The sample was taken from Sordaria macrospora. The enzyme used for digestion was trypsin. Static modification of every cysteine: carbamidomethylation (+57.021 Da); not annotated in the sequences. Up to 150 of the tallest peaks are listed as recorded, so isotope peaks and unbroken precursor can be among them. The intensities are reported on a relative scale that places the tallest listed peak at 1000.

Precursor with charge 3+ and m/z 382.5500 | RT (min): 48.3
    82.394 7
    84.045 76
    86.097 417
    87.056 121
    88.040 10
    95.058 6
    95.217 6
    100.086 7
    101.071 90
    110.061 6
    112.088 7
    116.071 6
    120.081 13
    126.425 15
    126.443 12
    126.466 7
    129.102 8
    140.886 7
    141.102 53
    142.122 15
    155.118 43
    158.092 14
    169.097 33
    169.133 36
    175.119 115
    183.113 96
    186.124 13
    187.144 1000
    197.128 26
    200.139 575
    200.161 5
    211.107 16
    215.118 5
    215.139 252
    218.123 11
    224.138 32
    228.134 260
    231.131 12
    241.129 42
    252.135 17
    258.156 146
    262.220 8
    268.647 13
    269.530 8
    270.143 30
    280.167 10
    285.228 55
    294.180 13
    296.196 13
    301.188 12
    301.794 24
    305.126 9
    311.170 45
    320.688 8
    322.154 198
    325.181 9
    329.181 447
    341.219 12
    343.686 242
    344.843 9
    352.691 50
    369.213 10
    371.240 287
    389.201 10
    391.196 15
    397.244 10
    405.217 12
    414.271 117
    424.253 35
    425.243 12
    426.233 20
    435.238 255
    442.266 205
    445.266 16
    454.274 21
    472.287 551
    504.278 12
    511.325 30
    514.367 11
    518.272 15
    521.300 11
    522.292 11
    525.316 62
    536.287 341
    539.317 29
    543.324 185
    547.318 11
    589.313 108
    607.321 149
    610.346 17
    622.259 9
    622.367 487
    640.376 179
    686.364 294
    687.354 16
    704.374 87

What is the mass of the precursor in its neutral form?
From (m/z − 1.00728) × 3 we get 1144.628 Da.

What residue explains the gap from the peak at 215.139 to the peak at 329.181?
Subtraction gives 114.042, which matches the residue mass of asparagine (N) (114.043).

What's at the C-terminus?
R, arginine.

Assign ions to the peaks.
175.119 (y1), 322.154 (y2), 435.238 (y3), 218.123 (y3(2+)), 536.287 (y4), 268.647 (y4(2+)), 607.321 (y5), 704.374 (y6), 352.691 (y6(2+)), 215.139 (b2), 329.181 (b3), 442.266 (b4), 539.317 (b5), 158.092 (y1-NH3), 258.156 (y2-CH4SO), 305.126 (y2-NH3), 371.240 (y3-CH4SO), 186.124 (y3-CH4SO(2+)), 472.287 (y4-CH4SO), 518.272 (y4-H2O), 543.324 (y5-CH4SO), 589.313 (y5-H2O), 640.376 (y6-CH4SO), 686.364 (y6-H2O), 687.354 (y6-NH3), 343.686 (y6-H2O(2+)), 197.128 (b2-H2O), 311.170 (b3-H2O), 424.253 (b4-H2O), 425.243 (b4-NH3), 522.292 (b5-NH3), 187.144 (a2), 301.188 (a3), 414.271 (a4), 511.325 (a5), 141.102 (int. PA-CO), 169.097 (int. PA), 200.139 (int. LN-CO), 228.134 (int. LN), 252.135 (int. PAT-H2O), 270.143 (int. PAT), 341.219 (int. LNL), 86.097 (imm(L/I)), 87.056 (imm(N)), 112.088 (imm(R-NH3))

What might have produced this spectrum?
- TLNLPATLM(ox)R, 0.99

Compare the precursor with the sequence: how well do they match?
Theoretical m/z = 382.5498, thus error = +0.6 ppm.